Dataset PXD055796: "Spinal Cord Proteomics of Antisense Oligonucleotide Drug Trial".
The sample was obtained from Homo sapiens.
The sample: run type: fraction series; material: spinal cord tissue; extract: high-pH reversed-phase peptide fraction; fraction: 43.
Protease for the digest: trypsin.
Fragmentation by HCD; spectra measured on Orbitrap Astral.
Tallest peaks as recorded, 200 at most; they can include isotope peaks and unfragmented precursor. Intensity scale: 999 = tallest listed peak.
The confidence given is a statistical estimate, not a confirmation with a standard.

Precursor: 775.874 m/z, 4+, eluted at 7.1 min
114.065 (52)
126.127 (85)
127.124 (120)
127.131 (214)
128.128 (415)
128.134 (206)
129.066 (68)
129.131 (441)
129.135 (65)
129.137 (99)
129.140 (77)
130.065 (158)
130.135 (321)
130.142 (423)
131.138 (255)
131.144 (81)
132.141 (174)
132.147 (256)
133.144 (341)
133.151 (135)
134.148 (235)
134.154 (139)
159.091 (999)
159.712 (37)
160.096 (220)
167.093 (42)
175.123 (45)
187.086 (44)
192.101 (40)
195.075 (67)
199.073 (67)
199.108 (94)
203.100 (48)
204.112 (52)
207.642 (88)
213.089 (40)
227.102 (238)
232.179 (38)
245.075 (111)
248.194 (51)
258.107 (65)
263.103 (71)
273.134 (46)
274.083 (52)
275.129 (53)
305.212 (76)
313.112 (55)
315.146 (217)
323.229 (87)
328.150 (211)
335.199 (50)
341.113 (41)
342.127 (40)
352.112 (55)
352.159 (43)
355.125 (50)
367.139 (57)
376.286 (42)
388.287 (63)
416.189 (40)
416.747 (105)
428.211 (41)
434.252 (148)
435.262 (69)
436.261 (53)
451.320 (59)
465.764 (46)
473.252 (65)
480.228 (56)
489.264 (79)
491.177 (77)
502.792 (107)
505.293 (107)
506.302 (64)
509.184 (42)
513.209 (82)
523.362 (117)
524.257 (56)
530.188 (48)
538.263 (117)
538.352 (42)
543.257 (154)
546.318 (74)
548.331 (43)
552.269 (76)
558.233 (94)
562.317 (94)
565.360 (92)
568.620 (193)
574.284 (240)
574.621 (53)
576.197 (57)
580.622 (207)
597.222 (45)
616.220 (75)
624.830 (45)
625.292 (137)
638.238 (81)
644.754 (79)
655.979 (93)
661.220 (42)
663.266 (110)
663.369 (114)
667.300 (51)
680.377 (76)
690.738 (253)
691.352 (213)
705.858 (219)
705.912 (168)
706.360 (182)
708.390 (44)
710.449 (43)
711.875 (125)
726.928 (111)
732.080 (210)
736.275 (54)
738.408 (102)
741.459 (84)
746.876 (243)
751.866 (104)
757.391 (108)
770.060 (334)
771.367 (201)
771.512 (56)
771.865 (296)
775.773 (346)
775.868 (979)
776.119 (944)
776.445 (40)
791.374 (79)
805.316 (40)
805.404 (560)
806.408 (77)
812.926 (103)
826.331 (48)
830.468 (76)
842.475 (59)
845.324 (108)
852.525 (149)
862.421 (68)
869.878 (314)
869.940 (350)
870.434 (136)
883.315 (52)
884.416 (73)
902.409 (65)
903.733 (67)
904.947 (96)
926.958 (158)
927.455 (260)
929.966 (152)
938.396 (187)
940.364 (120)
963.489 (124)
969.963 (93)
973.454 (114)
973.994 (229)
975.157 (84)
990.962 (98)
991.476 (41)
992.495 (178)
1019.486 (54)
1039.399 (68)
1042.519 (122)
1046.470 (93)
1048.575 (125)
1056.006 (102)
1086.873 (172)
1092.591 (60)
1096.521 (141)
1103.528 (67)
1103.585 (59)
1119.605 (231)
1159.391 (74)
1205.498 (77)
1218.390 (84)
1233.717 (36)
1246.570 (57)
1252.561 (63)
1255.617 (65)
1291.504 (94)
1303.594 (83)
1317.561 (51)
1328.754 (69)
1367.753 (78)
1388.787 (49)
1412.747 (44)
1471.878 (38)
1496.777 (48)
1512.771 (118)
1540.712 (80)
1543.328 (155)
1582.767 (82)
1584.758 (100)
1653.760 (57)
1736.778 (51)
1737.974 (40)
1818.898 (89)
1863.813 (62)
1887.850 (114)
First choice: (+304.21)-EAGENWQENPETYEDSFYK(+304.21)R
Match probability: 0.99
Alternative assignments: none in contention
Elemental formula: C125[13C]14H200N30[15N]4O46
Calculated mass: 3099.4707 Da
Explained intensity: 36%
Cleavages seen: 12 of 19
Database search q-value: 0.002
Protein: Voltage-dependent calcium channel subunit alpha-2/delta-1 (CACNA2D1, P54289)
Residues: 747-766
Species: Homo sapiens
Order taken from the database: Q7-E8, P10-E11, T12-Y13, S16-R20
Peaks accounted for: tag reporter = 126.127 | tag reporter = 127.124 | tag reporter = 127.131 | tag reporter = 128.128 | tag reporter = 128.134 | tag reporter = 129.131 | tag reporter = 129.135 | tag reporter = 129.137 | tag reporter = 129.140 | tag reporter = 130.135 | tag reporter = 130.142 | tag reporter = 131.138 | tag reporter = 131.144 | tag reporter = 132.141 | tag reporter = 132.147 | tag reporter = 133.144 | tag reporter = 133.151 | tag reporter = 134.148 | tag reporter = 134.154 | immonium W = 159.091 | immonium W iso1 = 160.096 | AGE internal = 258.107 | intact tag = 305.212 | PET internal = 328.150 | b1 = 434.252 | y5++ = 502.792 | b2 = 505.293 | TYED internal = 509.184 | ENWQ internal = 558.233 | b3 = 562.317 | y7++ = 624.830 | b4 = 691.352 | precursor-H2O++++ = 771.367 | b5 = 805.404 | b5 iso1 = 806.408 | SFYK(+304.21) internal = 830.468 | y11++ = 869.940 | y11++ iso1 = 870.434 | y12++ = 926.958 | y12++ iso1 = 927.455 | a6 = 963.489 | b6-H2O = 973.454 | b6 = 991.476 | y6 = 1119.605 | y9 = 1512.771